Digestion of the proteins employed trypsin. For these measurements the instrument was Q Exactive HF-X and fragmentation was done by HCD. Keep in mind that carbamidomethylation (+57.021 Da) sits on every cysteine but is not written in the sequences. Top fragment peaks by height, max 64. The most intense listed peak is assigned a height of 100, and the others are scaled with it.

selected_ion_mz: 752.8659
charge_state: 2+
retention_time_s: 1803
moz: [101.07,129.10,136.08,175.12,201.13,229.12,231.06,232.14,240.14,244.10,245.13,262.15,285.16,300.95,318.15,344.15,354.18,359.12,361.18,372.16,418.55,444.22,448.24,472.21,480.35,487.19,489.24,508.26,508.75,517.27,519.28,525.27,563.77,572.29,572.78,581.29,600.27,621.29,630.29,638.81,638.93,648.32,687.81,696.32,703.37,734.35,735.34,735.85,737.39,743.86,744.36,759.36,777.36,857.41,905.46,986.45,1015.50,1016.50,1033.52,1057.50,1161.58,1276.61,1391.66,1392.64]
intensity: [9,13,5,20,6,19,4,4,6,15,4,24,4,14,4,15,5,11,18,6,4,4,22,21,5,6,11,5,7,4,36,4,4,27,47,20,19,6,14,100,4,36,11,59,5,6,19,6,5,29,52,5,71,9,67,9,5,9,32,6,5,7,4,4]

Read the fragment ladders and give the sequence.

The 2+ precursor at m/z 752.8659 corresponds to a neutral mass of 1503.717 Da.

The y series is read from the C-terminus and starts from water plus a proton (19.018):
y1 175.12: +156.10 = R
y2 262.15: +87.03 = S
y3 448.24: +186.09 = W
y4 519.28: +71.04 = A
y5 648.32: +129.04 = E
y6 777.36: +129.04 = E
y7 905.46: +128.10 = K
y8 1033.52: +128.06 = Q
y9 1161.58: +128.06 = Q
y10 1276.61: +115.03 = D
y11 1391.66: +115.05 = D
The last y ion falls 113.06 short of MH+, which corresponds to L/I

b series, N-terminal end first, starting from the mass of a proton (1.007):
b2 229.12: +228.11 = a gap (could be D + L/I, or E + V, or M + P, in either order)
b3 344.15: +115.03 = D
b4 472.21: +128.06 = Q
b5 600.27: +128.06 = Q
b7 857.41: +257.14 = a gap (could be E + K, or R + T, in either order)
b8 986.45: +129.04 = E
b9 1057.50: +71.05 = A
Step from the final b ion to the whole peptide (MH+ - H2O): 429.21 = a gap (residues unknown)

Result: IDDQQKEEAWSR, 1503.695 Da (calculated). The mass differences alone cannot distinguish L from I.

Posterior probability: 0.99
Annotation: 101.07 immonium Q; 175.12 y1; 201.13 a2; 229.12 b2; 231.06 int DD; 244.10 int DQ; 245.13 y2-NH3; 262.15 y2; 344.15 b3; 359.12 int DDQ; 372.16 int DQQ; 444.22 a4; 448.24 y3; 472.21 b4; 487.19 int DDQQ; 508.26 y8-H2O²⁺; 508.75 y8-NH3²⁺; 517.27 y8²⁺; 519.28 y4; 572.29 y9-H2O²⁺; 572.78 y9-NH3²⁺; 581.29 y9²⁺; 600.27 b5; 630.29 y10-NH3²⁺; 638.81 y10²⁺; 648.32 y5; 687.81 y11-NH3²⁺; 696.32 y11²⁺; 743.86 p-H2O²⁺; 744.36 p-NH3²⁺; 759.36 y6-H2O; 777.36 y6; 857.41 b7; 905.46 y7; 986.45 b8; 1015.50 y8-H2O; 1016.50 y8-NH3; 1033.52 y8; 1057.50 b9; 1161.58 y9; 1276.61 y10; 1391.66 y11